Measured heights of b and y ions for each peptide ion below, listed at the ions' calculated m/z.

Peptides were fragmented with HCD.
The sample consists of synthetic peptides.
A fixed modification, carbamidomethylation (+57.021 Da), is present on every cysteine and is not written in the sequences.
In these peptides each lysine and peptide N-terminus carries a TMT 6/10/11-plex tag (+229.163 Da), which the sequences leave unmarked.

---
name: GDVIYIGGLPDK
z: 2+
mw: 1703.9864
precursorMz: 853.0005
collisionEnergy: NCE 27
mz: [1329.725,1303.782,1204.714,1117.646,1091.630,1004.561,947.540,928.567,890.518,815.482,777.434,758.461,701.440,614.371,588.355,501.287,491.303,402.219,376.276,287.192]
i: [17,8,7,22,17,7,8,19,35,49,33,11,5,41,72,27,1,41,100,4]
assignment: ["b11","y10","y9","b9","y8","b8","b7","y7","b6","y6","b5","y5","y4","b4","y3","b3","y2","b2","y1","b1"]

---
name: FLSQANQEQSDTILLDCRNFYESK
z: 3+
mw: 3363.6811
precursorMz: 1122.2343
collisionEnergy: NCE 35
mz: [1887.984,1691.844,1578.760,1560.768,1495.214,1494.732,1477.712,1447.684,1438.190,1394.674,1362.685,1332.657,1330.645,1295.126,1275.653,1238.105,1175.089,1174.076,1172.626,1147.594,1109.554,1045.525,1018.552,1016.525,944.495,902.482,893.972,890.493,837.430,780.888,776.450,755.414,724.346,705.413,666.832,592.350,586.817,577.355,490.323,463.308,377.239,376.276]
i: [5,5,5,10,10,7,15,8,7,3,3,25,8,8,10,3,5,3,3,18,7,5,15,13,32,10,3,20,7,5,25,15,7,32,100,13,2,23,38,30,52,15]
assignment: ["y13","b13","b12","y10","b23²⁺","y23²⁺","b11","y9","y22²⁺","y21²⁺","b10","y8","y20²⁺","y19²⁺","b9","y18²⁺","b18²⁺","y17²⁺","y7","b8","y16²⁺","y15²⁺","b7","y6","y13²⁺","y5","y12²⁺","b6","y11²⁺","y10²⁺","b5","y4","y9²⁺","b4","y8²⁺","y3","y7²⁺","b3","b2","y2","b1","y1"]

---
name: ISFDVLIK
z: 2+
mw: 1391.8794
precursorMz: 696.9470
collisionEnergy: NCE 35
mz: [1050.640,1017.618,963.608,904.534,816.539,791.450,701.512,692.382,602.444,577.355,489.360,430.286,376.276,343.254]
i: [45,24,13,51,16,47,49,100,36,11,46,28,82,56]
assignment: ["y7","b7","y6","b6","y5","b5","y4","b4","y3","b3","y2","b2","y1","b1"]